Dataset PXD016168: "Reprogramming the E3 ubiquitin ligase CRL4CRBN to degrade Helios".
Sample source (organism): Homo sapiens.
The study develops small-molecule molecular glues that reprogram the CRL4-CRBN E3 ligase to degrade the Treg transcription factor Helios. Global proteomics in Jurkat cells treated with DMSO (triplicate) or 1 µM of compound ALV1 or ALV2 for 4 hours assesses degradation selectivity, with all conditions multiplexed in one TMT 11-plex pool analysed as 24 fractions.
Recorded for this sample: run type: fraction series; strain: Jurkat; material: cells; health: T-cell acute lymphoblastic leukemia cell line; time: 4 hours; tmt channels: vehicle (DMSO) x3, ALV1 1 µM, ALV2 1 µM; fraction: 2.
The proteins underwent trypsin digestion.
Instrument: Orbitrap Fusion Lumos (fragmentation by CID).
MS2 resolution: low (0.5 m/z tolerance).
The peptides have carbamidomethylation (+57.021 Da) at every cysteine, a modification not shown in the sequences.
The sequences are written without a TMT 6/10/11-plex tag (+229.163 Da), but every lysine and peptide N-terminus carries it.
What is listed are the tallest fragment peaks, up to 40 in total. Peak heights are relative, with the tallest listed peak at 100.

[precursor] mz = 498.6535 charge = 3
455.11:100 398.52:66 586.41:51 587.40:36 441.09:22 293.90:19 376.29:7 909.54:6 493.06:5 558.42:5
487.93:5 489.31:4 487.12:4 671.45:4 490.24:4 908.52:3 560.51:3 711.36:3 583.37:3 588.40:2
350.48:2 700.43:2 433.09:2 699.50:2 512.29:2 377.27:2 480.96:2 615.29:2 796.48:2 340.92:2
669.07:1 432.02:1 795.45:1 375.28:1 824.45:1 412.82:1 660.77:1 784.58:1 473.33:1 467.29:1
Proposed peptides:
  IVTHDIPIK [confident]
PTMs: only the fixed ones | Elemental formula: C64[13C]8H122N14[15N]2O17 | Precursor mass error: +0.3 ppm | Cleavages seen: 4 of 8 | Organism: Homo sapiens | Neutral mass: 1492.939 Da
Fragment assignments:
455.11:100[b6^2] 398.52:66[b5^2] 586.41:51[y3] 587.40:36[unknown] 441.09:22[unknown] 293.90:19[y3^2] 376.29:7[y1] 909.54:6[unknown] 493.06:5[unknown] 558.42:5[unknown]
487.93:5[unknown] 489.31:4[y2] 487.12:4[unknown] 671.45:4[unknown] 490.24:4[unknown] 908.52:3[b6] 560.51:3[unknown] 711.36:3[unknown] 583.37:3[unknown] 588.40:2[unknown]
350.48:2[y4^2] 700.43:2[unknown] 433.09:2[unknown] 699.50:2[y4] 512.29:2[unknown] 377.27:2[y1+i] 480.96:2[unknown] 615.29:2[unknown] 796.48:2[unknown] 340.92:2[unknown]
669.07:1[unknown] 432.02:1[unknown] 795.45:1[b5] 375.28:1[unknown] 824.45:1[unknown] 412.82:1[unknown] 660.77:1[unknown] 784.58:1[unknown] 473.33:1[unknown] 467.29:1[unknown]